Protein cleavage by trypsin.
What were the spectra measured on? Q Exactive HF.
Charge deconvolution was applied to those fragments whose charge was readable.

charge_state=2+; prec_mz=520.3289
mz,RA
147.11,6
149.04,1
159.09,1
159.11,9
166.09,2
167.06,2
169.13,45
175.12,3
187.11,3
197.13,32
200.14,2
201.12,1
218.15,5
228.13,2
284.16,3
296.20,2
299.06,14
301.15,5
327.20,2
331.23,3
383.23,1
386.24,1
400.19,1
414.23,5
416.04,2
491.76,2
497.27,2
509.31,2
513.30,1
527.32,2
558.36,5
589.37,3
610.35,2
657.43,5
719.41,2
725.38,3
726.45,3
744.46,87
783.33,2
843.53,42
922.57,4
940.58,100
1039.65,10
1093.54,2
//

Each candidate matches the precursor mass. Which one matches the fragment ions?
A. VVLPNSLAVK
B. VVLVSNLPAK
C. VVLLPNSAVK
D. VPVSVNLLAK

Choice D, VPVSVNLLAK. How many b and y ions match? 3 for A, 3 for B, 2 for C and 11 for D.

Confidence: secure
Interpreted peaks:
| m/z | ion |
|---|---|
| 147.11 | y1 |
| 218.15 | y2 |
| 331.23 | y3 |
| 558.36 | y5 |
| 657.43 | y6 |
| 744.46 | y7 |
| 843.53 | y8 |
| 940.58 | y9 |
| 197.13 | b2 |
| 296.20 | b3 |
| 383.23 | b4 |
| 200.14 | y2-H2O |
| 201.12 | y2-NH3 |
| 726.45 | y7-H2O |
| 922.57 | y9-H2O |
| 169.13 | a2 |
| 1039.65 | p |
| 159.11 | internal VS-CO |
| 187.11 | internal VS |
| 228.13 | internal NL |
| 284.16 | internal PVS |
| 301.15 | internal SVN |
| 327.20 | internal VNL |
| 414.23 | internal SVNL |
| 497.27 | internal PVSVN |
| 610.35 | internal PVSVNL |